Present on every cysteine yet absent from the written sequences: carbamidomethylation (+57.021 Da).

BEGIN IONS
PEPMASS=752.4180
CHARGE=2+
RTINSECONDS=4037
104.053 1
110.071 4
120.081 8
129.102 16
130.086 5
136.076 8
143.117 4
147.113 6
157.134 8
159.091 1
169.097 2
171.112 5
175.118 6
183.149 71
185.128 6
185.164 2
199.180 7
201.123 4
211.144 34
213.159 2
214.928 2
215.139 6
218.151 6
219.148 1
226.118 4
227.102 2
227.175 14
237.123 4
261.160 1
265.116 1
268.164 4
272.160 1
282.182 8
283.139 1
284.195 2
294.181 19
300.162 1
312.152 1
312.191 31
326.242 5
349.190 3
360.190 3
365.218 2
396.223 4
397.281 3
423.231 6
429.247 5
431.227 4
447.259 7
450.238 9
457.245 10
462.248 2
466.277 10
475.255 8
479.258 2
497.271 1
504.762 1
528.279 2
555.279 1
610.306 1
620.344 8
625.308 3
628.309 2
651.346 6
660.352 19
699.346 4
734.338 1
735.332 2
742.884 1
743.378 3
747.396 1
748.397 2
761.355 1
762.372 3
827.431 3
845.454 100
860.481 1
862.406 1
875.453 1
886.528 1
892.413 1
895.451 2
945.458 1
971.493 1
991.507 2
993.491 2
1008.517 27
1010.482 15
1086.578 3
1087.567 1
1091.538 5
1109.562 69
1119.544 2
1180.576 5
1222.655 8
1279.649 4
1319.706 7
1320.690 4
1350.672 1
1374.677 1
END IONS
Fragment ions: 147.11 (y1) | 218.15 (y2) | 349.19 (y3) | 450.24 (y4) | 620.34 (y6) | 748.40 (y7) | 845.45 (y8) | 423.23 (y8++) | 1008.52 (y9) | 504.76 (y9++) | 1109.56 (y10) | 555.28 (y10++) | 1222.66 (y11) | 1319.71 (y12) | 660.35 (y12++) | 185.13 (b2) | 282.18 (b3) | 129.10 (y1-H2O) | 130.09 (y1-NH3) | 201.12 (y2-NH3) | 827.43 (y8-H2O) | 1091.54 (y10-H2O) | 651.35 (y12-H2O++) | 157.13 (a2) | 143.12 (internal GL-CO) | 169.10 (internal AP) | 171.11 (internal GL) | 183.15 (internal PI-CO) | 211.14 (internal PI) | 215.14 (internal IT) | 226.12 (internal PQ) | 237.12 (internal TY-CO) | 265.12 (internal TY) | 272.16 (internal GLT) | 283.14 (internal PQG) | 294.18 (internal PIT-H2O) | 312.19 (internal PIT) | 396.22 (internal PQGL) | 475.26 (internal PITY) | 497.27 (internal PQGLT) | 628.31 (internal PQGLTM) | 104.05 (imm. M) | 136.08 (imm. Y)
Candidate sequences:
#1 LAPITYPQGLTMAK (99%)
PTMs: none | Formula: C69H114N16O19S | Mass error: +3.2 ppm | Matched intensity: 75% | Cleavages seen: 11 of 13 | Precursor neutral mass: 1502.821 Da | Residues whose order the peaks leave open: L1-A2, G9-L10

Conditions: In terms of species, the sample is from Nasonia vitripennis. The digestion used trypsin. For these measurements the instrument was Q Exactive HF.